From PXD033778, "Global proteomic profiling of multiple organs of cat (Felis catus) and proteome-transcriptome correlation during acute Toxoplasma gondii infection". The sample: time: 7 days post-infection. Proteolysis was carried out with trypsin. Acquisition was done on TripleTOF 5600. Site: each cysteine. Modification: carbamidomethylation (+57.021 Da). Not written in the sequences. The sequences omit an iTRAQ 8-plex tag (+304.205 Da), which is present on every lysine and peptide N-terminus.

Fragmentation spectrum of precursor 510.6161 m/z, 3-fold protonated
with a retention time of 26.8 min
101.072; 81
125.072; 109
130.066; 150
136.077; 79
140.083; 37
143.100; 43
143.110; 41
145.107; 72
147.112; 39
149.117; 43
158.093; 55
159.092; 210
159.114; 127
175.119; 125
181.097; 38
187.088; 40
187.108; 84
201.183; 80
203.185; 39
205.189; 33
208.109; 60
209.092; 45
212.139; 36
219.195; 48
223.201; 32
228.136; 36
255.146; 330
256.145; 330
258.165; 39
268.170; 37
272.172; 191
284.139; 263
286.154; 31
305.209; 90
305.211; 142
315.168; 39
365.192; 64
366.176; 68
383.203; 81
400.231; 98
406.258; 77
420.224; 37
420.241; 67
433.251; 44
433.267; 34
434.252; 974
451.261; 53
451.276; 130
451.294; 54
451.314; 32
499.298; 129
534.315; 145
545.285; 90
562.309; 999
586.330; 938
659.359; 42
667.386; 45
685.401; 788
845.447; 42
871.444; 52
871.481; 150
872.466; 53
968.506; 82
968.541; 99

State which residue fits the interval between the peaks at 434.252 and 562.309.
For a gap of 128.057, the match is glutamine (Q), with residue mass 128.059.

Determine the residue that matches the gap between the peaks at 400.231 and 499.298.
The observed gap, 99.067, agrees with the residue mass of valine (V), 99.068.

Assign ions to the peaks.
y1 at 175.119, y2 at 272.172, y3 at 400.231, y4 at 499.298, y5 at 586.330, y6 at 685.401, y7 at 871.481, y8 at 968.541, b1 at 434.252, b2 at 562.309, b3 at 659.359, b4 at 845.447, y1-NH3 at 158.093, y2-NH3 at 255.146, y3-NH3 at 383.203, y6-H2O at 667.386, b2-NH3 at 545.285, a1 at 406.258, a2 at 534.315, VS-CO internal at 159.114, VS internal at 187.108, VQ internal at 228.136, PW-CO internal at 256.145, PW internal at 284.139, WV internal at 286.154, SVQ internal at 315.168, Q immonium at 101.072, W immonium at 159.092, whole tag at 305.211

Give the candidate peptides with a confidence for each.
EQPWVSVQPR, near certain

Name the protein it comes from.
AAA+ ATPase domain-containing protein (DYNC1H1, A0ABI7XU61), residues 1348 to 1357.